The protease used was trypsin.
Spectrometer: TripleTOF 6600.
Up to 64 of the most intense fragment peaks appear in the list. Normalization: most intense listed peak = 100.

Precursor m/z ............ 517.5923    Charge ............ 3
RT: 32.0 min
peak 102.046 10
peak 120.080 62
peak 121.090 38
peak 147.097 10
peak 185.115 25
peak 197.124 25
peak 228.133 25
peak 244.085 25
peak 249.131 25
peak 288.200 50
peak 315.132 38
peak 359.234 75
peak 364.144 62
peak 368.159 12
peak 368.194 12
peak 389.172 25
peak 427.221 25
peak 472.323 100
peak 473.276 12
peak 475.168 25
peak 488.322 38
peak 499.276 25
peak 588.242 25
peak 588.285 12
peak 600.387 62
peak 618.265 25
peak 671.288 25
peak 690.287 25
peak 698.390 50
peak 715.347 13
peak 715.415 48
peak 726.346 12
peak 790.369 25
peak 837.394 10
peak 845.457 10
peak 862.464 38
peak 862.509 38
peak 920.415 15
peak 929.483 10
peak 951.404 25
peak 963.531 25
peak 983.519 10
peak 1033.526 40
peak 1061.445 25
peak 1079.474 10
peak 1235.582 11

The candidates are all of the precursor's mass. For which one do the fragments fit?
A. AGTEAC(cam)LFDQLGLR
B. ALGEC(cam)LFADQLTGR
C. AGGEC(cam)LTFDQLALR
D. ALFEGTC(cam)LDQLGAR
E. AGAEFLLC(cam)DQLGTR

AGGEC(cam)LTFDQLALR, listed as C. Matched b and y ions stand at 1 for A, 0 for B, 11 for C, 1 for D and 0 for E.

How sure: 99%
Peak assignments: 120.080 [immonium F]; 288.200 [y2+]; 315.132 [b4+]; 359.234 [y3+]; 472.323 [y4+]; 475.168 [b5+]; 588.242 [b6+]; 600.387 [y5+]; 671.288 [b7-H2O+]; 698.390 [y6-NH3+]; 715.415 [y6+]; 845.457 [y7-NH3+]; 862.464 [y7+]; 951.404 [b9+]; 963.531 [y8+]; 1061.445 [b10-H2O+]